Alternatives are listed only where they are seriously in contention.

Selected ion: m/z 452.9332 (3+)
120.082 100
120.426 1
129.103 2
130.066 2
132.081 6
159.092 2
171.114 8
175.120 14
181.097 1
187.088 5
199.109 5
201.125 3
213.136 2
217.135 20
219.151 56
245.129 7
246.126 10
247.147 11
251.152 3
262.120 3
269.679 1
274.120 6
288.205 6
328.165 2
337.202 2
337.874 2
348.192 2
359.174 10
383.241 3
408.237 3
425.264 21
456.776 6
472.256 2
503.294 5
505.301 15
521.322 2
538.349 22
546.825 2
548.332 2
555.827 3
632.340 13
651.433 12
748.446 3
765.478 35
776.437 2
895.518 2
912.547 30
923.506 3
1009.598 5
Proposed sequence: FVTPFNLLHLR (confidence 99%)
PTMs: none
Formula: C66H101N17O14
Theoretical neutral mass: 1355.7714 Da
Precursor error: +4.7 ppm
Share of listed intensity explained: 87%
Cleavages seen: 9 of 10
Explained peaks:
120.082 100 imm F
120.426 1 none
129.103 2 none
130.066 2 none
132.081 6 none
159.092 2 none
171.114 8 int(TP-CO)
175.120 14 y1
181.097 1 int(TP-H2O)
187.088 5 none
199.109 5 int(TP)
201.125 3 int(VT)
213.136 2 y3^2
217.135 20 int(PF-CO)
219.151 56 a2
245.129 7 int(PF)
246.126 10 none
247.147 11 b2
251.152 3 int(LH)
262.120 3 int(FN)
269.679 1 y4^2
274.120 6 none
288.205 6 y2
328.165 2 none
337.202 2 y8^3
337.874 2 none
348.192 2 b3
359.174 10 int(PFN)
383.241 3 y6^2
408.237 3 y3-NH3
425.264 21 y3
456.776 6 y7^2
472.256 2 int(PFNL)
503.294 5 none
505.301 15 y8^2
521.322 2 y4-NH3
538.349 22 y4
546.825 2 y9-H2O^2
548.332 2 none
555.827 3 y9^2
632.340 13 none
651.433 12 y5
748.446 3 y6-NH3
765.478 35 y6
776.437 2 none
895.518 2 y7-NH3
912.547 30 y7
923.506 3 none
1009.598 5 y8

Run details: The sample material stems from Arabidopsis thaliana. Sample details: strain: Col-0; genotype: wild type; material: seedlings (cotyledons); treatment: lincomycin; time: 6 days after sowing; extract: soluble protein fraction. Proteolysis: trypsin. Data were collected on Q Exactive.